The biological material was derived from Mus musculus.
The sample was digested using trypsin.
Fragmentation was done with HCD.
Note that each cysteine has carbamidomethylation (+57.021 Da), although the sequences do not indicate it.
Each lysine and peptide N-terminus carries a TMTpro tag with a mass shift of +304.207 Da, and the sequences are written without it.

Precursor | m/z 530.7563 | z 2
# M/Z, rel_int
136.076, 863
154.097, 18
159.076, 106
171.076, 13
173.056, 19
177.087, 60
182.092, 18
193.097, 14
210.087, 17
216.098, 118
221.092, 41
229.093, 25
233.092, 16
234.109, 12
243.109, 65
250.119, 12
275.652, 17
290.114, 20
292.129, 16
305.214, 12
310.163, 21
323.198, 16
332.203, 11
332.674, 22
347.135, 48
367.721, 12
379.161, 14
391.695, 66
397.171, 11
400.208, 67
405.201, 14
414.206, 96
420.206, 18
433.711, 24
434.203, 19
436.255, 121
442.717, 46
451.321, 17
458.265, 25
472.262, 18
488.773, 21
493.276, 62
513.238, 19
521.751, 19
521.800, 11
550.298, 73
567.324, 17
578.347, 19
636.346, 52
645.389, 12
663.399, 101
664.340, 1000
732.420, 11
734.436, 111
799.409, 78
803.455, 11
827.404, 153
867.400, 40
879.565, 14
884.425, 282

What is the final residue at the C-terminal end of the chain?
Serine, i.e. S.

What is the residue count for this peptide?
Peptide length = 8 residues.

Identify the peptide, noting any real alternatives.
MGGNYGAS [99%]

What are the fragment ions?
136.076,immonium Y
159.076,y_2-H2O
177.087,y_2
193.097,internal YG-CO
216.098,y_3-H2O
221.092,internal YG
229.093,internal GGN
234.109,y_3
292.129,internal YGA
305.214,intact tag
379.161,y_4-H2O
397.171,y_4
436.255,b_1
493.276,b_2
521.751,precursor-H2O++
550.298,b_3
636.346,a_4
664.340,b_4
799.409,a_5
827.404,b_5
867.400,b_6-NH3
884.425,b_6

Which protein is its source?
Branched-chain-amino-acid aminotransferase, cytosolic (Bcat1, P24288), residues 223 to 230.

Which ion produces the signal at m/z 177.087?
m/z 177.087 is y_2: the last 2 residues (AS), charge 1+.